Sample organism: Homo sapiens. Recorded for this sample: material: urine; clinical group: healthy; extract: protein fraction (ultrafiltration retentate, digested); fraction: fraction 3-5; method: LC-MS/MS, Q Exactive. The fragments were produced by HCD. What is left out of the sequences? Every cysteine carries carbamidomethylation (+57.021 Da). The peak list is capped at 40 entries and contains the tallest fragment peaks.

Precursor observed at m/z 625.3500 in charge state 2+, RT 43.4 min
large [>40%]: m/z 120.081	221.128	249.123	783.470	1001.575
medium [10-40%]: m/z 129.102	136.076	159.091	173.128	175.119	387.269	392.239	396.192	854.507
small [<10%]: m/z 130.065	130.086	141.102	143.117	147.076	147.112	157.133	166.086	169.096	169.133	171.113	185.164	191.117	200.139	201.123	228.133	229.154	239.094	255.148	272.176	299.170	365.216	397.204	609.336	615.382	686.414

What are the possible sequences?
- TFFAPALDVIR, probability 0.99

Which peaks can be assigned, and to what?
120.08 (F immonium), 141.10 (int. AP-CO), 169.10 (int. AP), 175.12 (y1), 221.13 (a2), 249.12 (b2), 387.27 (y3), 392.24 (y7^2), 396.19 (b3), 397.20 (int. PALD), 615.38 (y5), 686.41 (y6), 783.47 (y7), 854.51 (y8), 1001.58 (y9)